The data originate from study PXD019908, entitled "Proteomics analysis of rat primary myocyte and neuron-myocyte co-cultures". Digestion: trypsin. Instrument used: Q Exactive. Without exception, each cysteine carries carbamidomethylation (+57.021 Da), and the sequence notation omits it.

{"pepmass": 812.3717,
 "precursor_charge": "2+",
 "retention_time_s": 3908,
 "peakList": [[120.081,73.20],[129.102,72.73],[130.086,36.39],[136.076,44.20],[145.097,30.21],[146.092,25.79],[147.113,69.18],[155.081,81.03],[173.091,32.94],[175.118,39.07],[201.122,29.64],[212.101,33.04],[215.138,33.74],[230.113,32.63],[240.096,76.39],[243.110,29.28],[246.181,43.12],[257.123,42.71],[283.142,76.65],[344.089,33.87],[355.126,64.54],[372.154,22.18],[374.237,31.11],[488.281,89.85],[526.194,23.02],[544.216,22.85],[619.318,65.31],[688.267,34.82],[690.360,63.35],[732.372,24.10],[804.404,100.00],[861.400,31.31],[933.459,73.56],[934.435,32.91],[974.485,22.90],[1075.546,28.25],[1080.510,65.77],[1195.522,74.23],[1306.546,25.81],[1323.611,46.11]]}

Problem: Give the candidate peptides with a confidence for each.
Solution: ATQQDFENAMNQVK, 99%

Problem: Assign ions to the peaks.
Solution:
- y7, 804.404
- y4, 488.281
- b2-H2O, 155.081
- b3-H2O, 283.142
- y10, 1195.522
- y8, 933.459
- imm. F, 120.081
- y1-H2O, 129.102
- y1, 147.113
- y9, 1080.510
- y5, 619.318
- y6, 690.360
- y11, 1323.611
- y2, 246.181
- internal-QQ, 257.123
- y1-NH3, 130.086
- internal-TQ-H2O, 212.101
- b2, 173.091
- internal-TQ, 230.113
- y3, 374.237
- a2, 145.097
- internal-NQ, 243.110

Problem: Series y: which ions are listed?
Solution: y1, y2, y3, y4, y5, y6, y7, y8, y9, y10 and y11.

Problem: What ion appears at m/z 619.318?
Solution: m/z 619.318 = y5; the last 5 residues (MNQVK), charge 1+.

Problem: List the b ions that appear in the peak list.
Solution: b2.

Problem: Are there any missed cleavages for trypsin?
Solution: No site was missed.